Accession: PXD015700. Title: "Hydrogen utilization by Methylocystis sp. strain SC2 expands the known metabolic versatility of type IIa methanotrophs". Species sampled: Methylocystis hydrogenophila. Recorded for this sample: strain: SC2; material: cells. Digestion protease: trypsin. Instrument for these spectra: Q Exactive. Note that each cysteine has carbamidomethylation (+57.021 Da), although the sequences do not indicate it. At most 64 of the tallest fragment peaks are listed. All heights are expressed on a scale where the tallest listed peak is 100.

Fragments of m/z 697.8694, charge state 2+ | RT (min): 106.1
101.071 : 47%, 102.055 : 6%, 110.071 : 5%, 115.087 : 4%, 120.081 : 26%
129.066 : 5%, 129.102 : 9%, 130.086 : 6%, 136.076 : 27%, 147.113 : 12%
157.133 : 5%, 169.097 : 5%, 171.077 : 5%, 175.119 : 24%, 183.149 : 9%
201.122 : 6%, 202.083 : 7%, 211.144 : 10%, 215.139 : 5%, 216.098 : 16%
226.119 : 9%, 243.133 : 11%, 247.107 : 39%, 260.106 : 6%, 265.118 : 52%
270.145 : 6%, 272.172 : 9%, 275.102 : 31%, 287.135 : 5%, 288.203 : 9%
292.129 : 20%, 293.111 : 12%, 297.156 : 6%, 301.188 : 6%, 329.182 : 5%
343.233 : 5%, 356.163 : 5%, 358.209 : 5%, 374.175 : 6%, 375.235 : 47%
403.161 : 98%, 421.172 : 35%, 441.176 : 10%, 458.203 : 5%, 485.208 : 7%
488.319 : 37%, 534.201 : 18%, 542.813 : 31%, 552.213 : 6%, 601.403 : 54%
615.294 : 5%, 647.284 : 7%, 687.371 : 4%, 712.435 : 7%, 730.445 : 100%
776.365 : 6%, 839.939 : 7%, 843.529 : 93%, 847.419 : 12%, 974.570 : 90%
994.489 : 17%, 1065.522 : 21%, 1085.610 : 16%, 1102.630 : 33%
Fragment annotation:
ion	m/z
y1	175.119
y2	288.203
y3	375.235
y4	488.319
y5	601.403
y6	730.445
y7	843.529
y8	974.570
y9	1102.630
b2	293.111
b3	421.172
b4	552.213
y3-NH3	358.209
y6-H2O	712.435
y9-NH3	1085.610
y9-H2O++	542.813
b2-H2O	275.102
b3-H2O	403.161
b4-H2O	534.201
b5-H2O	647.284
a1	102.055
a2	265.118
internal LS	201.122
internal LE-CO	215.139
internal LE	243.133
internal QM	260.106
internal YQ	292.129
internal MLE-H2O	356.163
internal MLE	374.175
imm. Q	101.071
imm. Y	136.076
Proposed peptide: EYQMLELLSLR (prob. 99%)
Modified residues: none
Chemical formula: C62H103N15O19S
Calculated mass: 1393.7275 Da
Precursor error: -2.4 ppm
Matched intensity: 75%
Stretches of unproven order: E1-Y2
Likely interfering peptide: SGAIAFAMELMPR/2 at m/z 697.35, with b3 216.098, y2 272.172, b4 329.182, y7 847.419, y8 994.489, y9 1065.522